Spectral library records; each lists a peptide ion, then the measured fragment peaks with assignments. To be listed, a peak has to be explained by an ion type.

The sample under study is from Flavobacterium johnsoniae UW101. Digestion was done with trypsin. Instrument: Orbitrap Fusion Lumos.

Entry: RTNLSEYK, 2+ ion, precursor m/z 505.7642
102.0540 3 immonium E
129.1012 22 y1-H2O
130.0852 16 y1-NH3
136.0746 32 immonium Y
147.1117 27 y1
277.6543 4 b5-H2O²⁺
292.1641 5 y2-H2O
293.1482 2 y2-NH3
310.1747 38 y2
372.1969 4 b3
421.2062 3 y3-H2O
457.2859 5 a4
485.2806 9 b4
496.7596 4 p-H2O²⁺
497.2544 6 p-NH3²⁺
526.2481 3 y4
544.3172 3 a5
554.3018 7 b5-H2O
572.3121 12 b5
673.3591 33 a6
683.3437 5 b6-H2O
684.3299 6 b6-NH3
701.3541 100 b6
836.4211 19 a7
847.3947 2 b7-NH3
854.4211 2 y7
864.4160 22 b7
How sure: high

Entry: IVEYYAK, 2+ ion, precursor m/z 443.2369
102.0541 2 immonium E
129.1012 24 y1-H2O
130.0852 8 y1-NH3
136.0747 43 immonium Y
147.1117 26 y1
185.1637 100 a2
200.1382 8 y2-H2O
201.1221 8 y2-NH3
207.1116 5 int(YA-CO)
213.1585 19 b2
218.1486 54 y2
229.1170 22 int(VE)
235.1065 5 int(YA)
265.1167 20 int(EY-CO)
275.1014 7 int(EY-H2O)
293.1115 36 int(EY)
299.1373 9 int(YY-CO)
327.1321 11 int(YY)
342.2016 2 b3
381.2110 43 y3
392.1794 21 int(VEY)
398.1685 5 int(YYA)
438.1635 17 int(EYY-H2O)
456.1735 17 int(EYY)
527.2097 6 int(EYYA)
527.2500 3 y4-NH3
544.2734 25 y4
555.2415 4 int(VEYY)
655.3046 19 y5-H2O
673.3145 58 y5
772.3826 39 y6
How sure: high

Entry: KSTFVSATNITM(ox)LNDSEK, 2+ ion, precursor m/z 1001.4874
198.1221 26 b2-H2O
216.1327 25 b2
221.1270 30 int(TF-CO)
249.1217 33 int(TF)
258.1432 24 y2-H2O
276.1534 21 y2
318.1432 56 int(STF-H2O)
336.1536 23 int(STF)
363.1851 61 y3
435.2212 19 int(STFV)
436.2530 23 a4
446.2374 16 b4-H2O
464.2476 20 b4
478.2114 44 y4
535.3207 63 a5
545.3048 18 b5-H2O
563.3158 41 b5
592.2535 85 y5
705.3371 73 y6
721.3830 19 b7
788.3737 67 y7-CH4SO
852.3702 27 y7
889.4204 100 y8-CH4SO
936.4727 21 b9
953.4182 53 y8
969.4885 17 p-CH4SO²⁺
1049.5551 19 b10
1116.5454 36 y10-CH4SO
1180.5430 20 y10
1217.5916 51 y11-CH4SO
1281.5911 30 y11
1288.6272 29 y12-CH4SO
1352.6261 18 y12
1375.6598 99 y13-CH4SO
1439.6576 53 y13
1474.7285 33 y14-CH4SO
How sure: high

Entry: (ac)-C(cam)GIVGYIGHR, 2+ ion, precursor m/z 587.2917
203.0469 43 b1
260.0680 55 b2
373.1507 22 b3
645.3381 22 y5
702.3640 72 y6
801.4314 100 y7
971.5318 26 y9
How sure: high

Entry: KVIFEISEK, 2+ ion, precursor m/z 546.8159
129.1013 100 y1-H2O
130.0853 7 y1-NH3
147.1118 12 y1
200.1747 3 a2
210.1590 6 b2-H2O
211.1430 8 b2-NH3
213.1587 3 int(VI)
228.1696 9 b2
233.1637 4 int(IF-CO)
258.1436 6 y2-H2O
261.1584 7 int(IF)
276.1540 6 y2
277.1169 10 int(FE)
313.2586 4 a3
323.2429 5 b3-H2O
341.2532 6 b3
345.1758 3 y3-H2O
360.2265 3 int(VIF)
363.1856 30 y3
390.2005 20 int(IFE)
476.2691 20 y4
477.2318 4 int(FEIS)
489.2684 8 int(VIFE)
503.2841 3 int(IFEI)
538.3035 6 p-NH3²⁺
587.3005 4 y5-H2O
605.3110 14 y5
617.3625 4 b5
730.4457 3 b6
752.3780 45 y6
847.4505 3 y7-H2O
865.4614 86 y7
946.5176 3 b8
964.5289 34 y8
How sure: high